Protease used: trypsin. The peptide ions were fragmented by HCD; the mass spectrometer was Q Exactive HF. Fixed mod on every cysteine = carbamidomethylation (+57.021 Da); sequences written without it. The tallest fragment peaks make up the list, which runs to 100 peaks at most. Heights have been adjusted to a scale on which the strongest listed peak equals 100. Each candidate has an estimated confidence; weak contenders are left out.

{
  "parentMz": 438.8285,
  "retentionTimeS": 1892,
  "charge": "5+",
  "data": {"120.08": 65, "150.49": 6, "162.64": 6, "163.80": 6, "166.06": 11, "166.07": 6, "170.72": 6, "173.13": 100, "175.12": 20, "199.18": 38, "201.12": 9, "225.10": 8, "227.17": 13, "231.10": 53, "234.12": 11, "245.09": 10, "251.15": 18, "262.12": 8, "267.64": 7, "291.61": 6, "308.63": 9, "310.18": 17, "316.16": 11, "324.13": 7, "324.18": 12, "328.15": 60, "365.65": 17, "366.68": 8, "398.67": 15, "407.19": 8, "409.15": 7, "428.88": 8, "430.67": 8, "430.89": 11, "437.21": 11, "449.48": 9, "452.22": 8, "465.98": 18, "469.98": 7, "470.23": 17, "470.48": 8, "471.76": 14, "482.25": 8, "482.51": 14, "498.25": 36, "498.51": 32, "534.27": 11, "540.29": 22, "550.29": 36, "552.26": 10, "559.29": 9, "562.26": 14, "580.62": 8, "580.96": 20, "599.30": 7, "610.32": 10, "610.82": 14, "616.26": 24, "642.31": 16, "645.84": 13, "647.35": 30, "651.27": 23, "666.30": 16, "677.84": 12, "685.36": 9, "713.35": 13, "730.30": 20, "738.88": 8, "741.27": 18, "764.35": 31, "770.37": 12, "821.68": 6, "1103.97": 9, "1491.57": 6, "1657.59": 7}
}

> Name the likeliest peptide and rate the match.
{"SIIHSLNAAGM[+15.9949]HTRPVQADR": "confident"}

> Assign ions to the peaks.
a2 at 173.13, y1 at 175.12, b2 at 201.12, y12³⁺ at 452.22, y8²⁺ at 471.76, y9²⁺ at 540.29, y16³⁺ at 580.62, y11-CH4SO²⁺ at 610.32, y11-CH4SO²⁺ 13C at 610.82, y11²⁺ at 642.31, y12-CH4SO²⁺ at 645.84, y12²⁺ at 677.84, y6 at 685.36, y13²⁺ at 713.35, y14²⁺ at 770.37

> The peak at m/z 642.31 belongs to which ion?
m/z 642.31 is identified as y11²⁺, representing the last 11 residues (GMHTRPVQADR), charge 2+.

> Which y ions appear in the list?
y1, y6, y8, y9, y11, y12, y13, y14 and y16.

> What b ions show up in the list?
b2.

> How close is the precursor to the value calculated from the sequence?
Theoretical m/z 438.8298; mass error -2.8 ppm.